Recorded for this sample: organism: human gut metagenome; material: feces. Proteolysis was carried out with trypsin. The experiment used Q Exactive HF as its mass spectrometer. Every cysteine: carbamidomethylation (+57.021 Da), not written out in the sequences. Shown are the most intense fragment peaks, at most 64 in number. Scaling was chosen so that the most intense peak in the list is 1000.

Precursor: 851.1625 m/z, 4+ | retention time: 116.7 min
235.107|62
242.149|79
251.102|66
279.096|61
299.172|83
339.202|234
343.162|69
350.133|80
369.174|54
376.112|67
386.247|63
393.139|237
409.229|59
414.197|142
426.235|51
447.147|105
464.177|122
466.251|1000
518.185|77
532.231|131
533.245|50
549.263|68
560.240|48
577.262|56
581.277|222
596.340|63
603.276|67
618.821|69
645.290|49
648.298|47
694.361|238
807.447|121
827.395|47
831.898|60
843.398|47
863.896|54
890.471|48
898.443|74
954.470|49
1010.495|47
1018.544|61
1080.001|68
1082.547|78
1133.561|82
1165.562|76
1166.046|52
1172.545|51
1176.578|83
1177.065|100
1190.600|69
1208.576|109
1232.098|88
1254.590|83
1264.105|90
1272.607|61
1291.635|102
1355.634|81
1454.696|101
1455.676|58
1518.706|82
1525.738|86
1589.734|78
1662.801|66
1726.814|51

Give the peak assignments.
409.229 is y(3), 466.251 is y(4), 581.277 is y(5), 694.361 is y(6), 807.447 is y(7), 954.470 is y(8), 1082.547 is y(9), 1254.590 is y(11), 1355.634 is y(12), 1518.706 is y(13), 1589.734 is y(14), 1726.814 is y(15), 863.896 is y(15)++, 1080.001 is y(19)++, 1208.576 is y(22)++, 1272.607 is y(23)++, 299.172 is b(3), 414.197 is b(4), 577.262 is b(5), 648.298 is b(6), 1018.544 is y(9)-CH4SO, 1133.561 is y(10)-CH4SO, 1291.635 is y(12)-CH4SO, 1454.696 is y(13)-CH4SO, 1525.738 is y(14)-CH4SO, 1662.801 is y(15)-CH4SO, 831.898 is y(15)-CH4SO++, 1176.578 is y(22)-CH4SO++, 1264.105 is y(23)-NH3++, 560.240 is b(5)-NH3, 898.443 is b(17)-NH3++, 549.263 is a(5), 235.107 is YA internal, 242.149 is IQ internal, 251.102 is DY-CO internal, 279.096 is DY internal, 339.202 is PIQ internal, 343.162 is LND internal, 350.133 is DYA internal, 393.139 is NDY internal, 426.235 is PIQS internal, 464.177 is NDYA internal, 596.340 is PIQSGI internal

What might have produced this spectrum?
ALNDYAPIQSGIMSTIHAYTGDQM[Oxidation]ILDGPHR
Probability: 99%

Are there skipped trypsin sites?
No missed cleavages.

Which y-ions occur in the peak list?
y3, y4, y5, y6, y7, y8, y9, y11, y12, y13, y14, y15, y19, y22 and y23.

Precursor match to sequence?
Calc. m/z 851.1618, error +0.8 ppm.

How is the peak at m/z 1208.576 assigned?
m/z 1208.576 is y(22)++: the last 22 residues (SGIMSTIHAYTGDQMILDGPHR), charge 2+.